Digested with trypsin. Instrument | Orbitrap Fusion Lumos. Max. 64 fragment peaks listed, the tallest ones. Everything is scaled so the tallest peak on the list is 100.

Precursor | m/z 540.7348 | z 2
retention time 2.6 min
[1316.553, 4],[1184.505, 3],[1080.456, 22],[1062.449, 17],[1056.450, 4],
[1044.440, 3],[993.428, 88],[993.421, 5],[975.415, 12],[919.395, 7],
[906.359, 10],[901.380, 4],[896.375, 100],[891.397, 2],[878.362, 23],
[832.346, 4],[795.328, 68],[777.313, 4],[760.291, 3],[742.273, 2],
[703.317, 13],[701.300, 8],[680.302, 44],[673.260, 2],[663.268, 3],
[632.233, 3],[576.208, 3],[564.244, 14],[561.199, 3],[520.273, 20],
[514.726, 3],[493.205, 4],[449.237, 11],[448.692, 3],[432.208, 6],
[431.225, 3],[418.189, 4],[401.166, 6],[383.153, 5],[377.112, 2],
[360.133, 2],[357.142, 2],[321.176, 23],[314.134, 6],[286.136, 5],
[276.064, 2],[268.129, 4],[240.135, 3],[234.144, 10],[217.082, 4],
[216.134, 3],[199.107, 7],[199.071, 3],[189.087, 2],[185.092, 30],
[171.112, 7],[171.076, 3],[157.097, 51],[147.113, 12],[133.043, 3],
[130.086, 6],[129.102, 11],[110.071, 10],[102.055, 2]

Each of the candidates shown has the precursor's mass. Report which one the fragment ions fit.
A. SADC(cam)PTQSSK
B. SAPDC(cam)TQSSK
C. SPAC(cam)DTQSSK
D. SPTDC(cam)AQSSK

Answer: D, SPTDC(cam)AQSSK. Count the b and y ions that match: 7 for A, 7 for B, 10 for C and 16 for D.

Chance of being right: 0.99
What each peak is: 129.102 [y1-H2O], 130.086 [y1-NH3], 133.043 [Imm-C(cam)], 147.113 [y1], 157.097 [a2], 171.112 [internal PT-CO], 185.092 [b2], 189.087 [internal TD-CO], 199.071 [internal TD-H2O], 199.107 [internal PT], 216.134 [y2-H2O], 217.082 [internal TD], 234.144 [y2], 268.129 [b3-H2O], 276.064 [internal DC(cam)], 286.136 [b3], 314.134 [internal PTD], 321.176 [y3], 360.133 [internal C(cam)AQ], 377.112 [internal TDC(cam)], 383.153 [b4-H2O], 401.166 [b4], 431.225 [y4-H2O], 432.208 [y4-NH3], 448.692 [y8²⁺], 449.237 [y4], 520.273 [y5], 561.199 [b5], 632.233 [b6], 673.260 [internal PTDC(cam)AQ], 680.302 [y6], 760.291 [b7], 777.313 [y7-H2O], 795.328 [y7], 878.362 [y8-H2O], 896.375 [y8], 975.415 [y9-H2O], 993.428 [y9], 1080.456 [p]